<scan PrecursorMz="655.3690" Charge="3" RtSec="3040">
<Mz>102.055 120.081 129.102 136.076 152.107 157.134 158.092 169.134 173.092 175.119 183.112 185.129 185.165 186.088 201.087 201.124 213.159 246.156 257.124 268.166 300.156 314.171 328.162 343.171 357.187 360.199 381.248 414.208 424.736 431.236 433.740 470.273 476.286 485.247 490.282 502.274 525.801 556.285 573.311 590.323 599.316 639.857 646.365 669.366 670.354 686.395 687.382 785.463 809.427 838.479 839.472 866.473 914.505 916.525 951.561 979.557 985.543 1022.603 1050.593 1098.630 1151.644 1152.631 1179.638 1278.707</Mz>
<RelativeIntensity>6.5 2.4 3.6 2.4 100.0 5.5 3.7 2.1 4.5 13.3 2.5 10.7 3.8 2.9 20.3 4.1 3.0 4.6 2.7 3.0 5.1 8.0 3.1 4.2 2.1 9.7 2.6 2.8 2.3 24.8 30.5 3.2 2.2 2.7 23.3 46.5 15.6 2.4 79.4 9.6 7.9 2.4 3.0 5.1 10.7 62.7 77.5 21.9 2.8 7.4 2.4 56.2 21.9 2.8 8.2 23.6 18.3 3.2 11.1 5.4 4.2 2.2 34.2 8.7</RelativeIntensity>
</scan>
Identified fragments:
| m/z | ion |
|---|---|
| 102.055 | immonium E |
| 157.134 | LA-CO internal |
| 158.092 | y1-NH3 |
| 173.092 | AE-CO internal |
| 175.119 | y1 |
| 185.129 | LA internal |
| 185.165 | VL-CO internal |
| 186.088 | AN internal |
| 201.087 | AE internal |
| 213.159 | VL internal |
| 246.156 | y2 |
| 257.124 | AAN internal |
| 268.166 | AK[+68.0262] internal |
| 300.156 | AEV internal |
| 314.171 | AEL internal |
| 328.162 | AAAN internal |
| 343.171 | y3-NH3 |
| 357.187 | b3 |
| 360.199 | y3 |
| 381.248 | AK[+68.0262]L internal |
| 414.208 | y4-NH3 |
| 424.736 | b7-H2O++ |
| 431.236 | y4 |
| 433.740 | b7++ |
| 470.273 | b4 |
| 485.247 | y5-NH3 |
| 490.282 | b8++ |
| 502.274 | y5 |
| 525.801 | b9++ |
| 556.285 | y6-NH3 |
| 573.311 | y6 |
| 590.323 | b10++ |
| 599.316 | b5 |
| 639.857 | b11++ |
| 669.366 | y7-NH3 |
| 670.354 | b6 |
| 686.395 | y7 |
| 785.463 | y8 |
| 838.479 | a7 |
| 866.473 | b7 |
| 914.505 | y9 |
| 951.561 | a8 |
| 979.557 | b8 |
| 985.543 | y10 |
| 1022.603 | a9 |
| 1050.593 | b9 |
| 1098.630 | y11 |
| 1151.644 | a10 |
| 1179.638 | b10 |
| 1278.707 | b11 |
Rank 1: RAELEAK[+68.0262]LAEVLAAANAR
Conf.: 99%
Modifications: crotonylation on K7 | Explained intensity: 76% | Bond coverage: 15 of 17 | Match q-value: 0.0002 | Protein: Large ribosomal subunit protein bL9 (rplI, P0A7R3) | Precursor neutral mass: 1963.085 Da | Stretches of unproven order: R1-E3

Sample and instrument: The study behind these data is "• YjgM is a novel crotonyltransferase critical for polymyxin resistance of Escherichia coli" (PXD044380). Species: Escherichia coli. Sample conditions: material: whole-cell protein; genotype: wild type; extract: crotonyl-lysine peptide enrichment. Protein digestion was performed with trypsin. Fragmentation: HCD; instrument: Q Exactive.